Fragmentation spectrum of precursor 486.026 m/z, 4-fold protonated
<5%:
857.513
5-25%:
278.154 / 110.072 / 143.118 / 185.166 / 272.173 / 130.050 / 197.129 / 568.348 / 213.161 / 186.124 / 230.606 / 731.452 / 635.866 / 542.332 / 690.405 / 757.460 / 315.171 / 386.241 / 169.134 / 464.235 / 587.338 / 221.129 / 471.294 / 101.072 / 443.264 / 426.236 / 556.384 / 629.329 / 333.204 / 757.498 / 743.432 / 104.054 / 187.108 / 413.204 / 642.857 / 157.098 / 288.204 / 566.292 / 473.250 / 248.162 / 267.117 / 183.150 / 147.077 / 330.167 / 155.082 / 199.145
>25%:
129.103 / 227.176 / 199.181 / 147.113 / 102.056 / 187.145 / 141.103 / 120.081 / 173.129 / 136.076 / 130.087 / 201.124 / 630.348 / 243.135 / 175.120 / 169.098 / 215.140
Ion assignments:
147.11: y1+
278.15: y2+
731.45: y7+
587.34: y12++
635.87: y13++
186.12: b1+
386.24: b3+
443.26: b4+
542.33: b5+
129.10: y1-H2O+
130.09: y1-NH3+
426.24: b4-NH3+
102.06: imm. E
104.05: imm. M
Best candidate: [Carbamidomethyl]-KTVGVEPAADGKGVVVVMK
Probability: 65%
Other possibilities: K[Carbamidomethyl]TVGVEPAADGKGVVVVMK 25%
Positional isomers that this scan does not fully resolve.
From protein: Large ribosomal subunit protein eL28 (Rpl28, P41105)

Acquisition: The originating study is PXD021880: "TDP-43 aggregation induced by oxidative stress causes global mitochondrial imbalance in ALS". Sample origin: Mus musculus. enzyme=trypsin. MS used: Q Exactive HF. Peaks come from MaxQuant's processed lists, in which most multiply charged fragments are given as 1+.